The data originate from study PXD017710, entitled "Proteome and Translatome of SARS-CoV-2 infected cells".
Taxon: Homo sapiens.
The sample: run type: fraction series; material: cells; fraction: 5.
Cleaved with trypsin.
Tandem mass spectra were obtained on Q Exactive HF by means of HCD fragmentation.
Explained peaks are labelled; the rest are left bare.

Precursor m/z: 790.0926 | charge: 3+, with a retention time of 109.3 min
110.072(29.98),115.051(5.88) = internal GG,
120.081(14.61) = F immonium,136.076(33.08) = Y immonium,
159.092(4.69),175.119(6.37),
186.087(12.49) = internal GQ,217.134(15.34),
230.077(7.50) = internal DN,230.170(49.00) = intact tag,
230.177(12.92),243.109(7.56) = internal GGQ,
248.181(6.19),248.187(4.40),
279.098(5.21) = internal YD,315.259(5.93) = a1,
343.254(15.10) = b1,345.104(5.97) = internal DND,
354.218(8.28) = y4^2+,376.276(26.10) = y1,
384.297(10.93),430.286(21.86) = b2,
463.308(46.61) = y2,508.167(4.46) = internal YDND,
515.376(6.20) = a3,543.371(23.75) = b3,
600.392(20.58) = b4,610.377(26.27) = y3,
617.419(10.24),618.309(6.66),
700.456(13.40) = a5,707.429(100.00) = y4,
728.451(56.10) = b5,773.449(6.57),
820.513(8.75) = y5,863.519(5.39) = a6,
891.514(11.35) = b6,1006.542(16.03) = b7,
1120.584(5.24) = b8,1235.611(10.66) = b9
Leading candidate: [TMT6plex]-LSLGQYDNDAGGQLPFSK[TMT6plex]
Confidence: confident
Monoisotopic mass: 2367.2476 Da | Backbone bonds with an ion: 14 of 17 | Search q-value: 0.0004 | From protein: Tensin-3 (TNS3, Q68CZ2) | Neutral mass: 2367.256 Da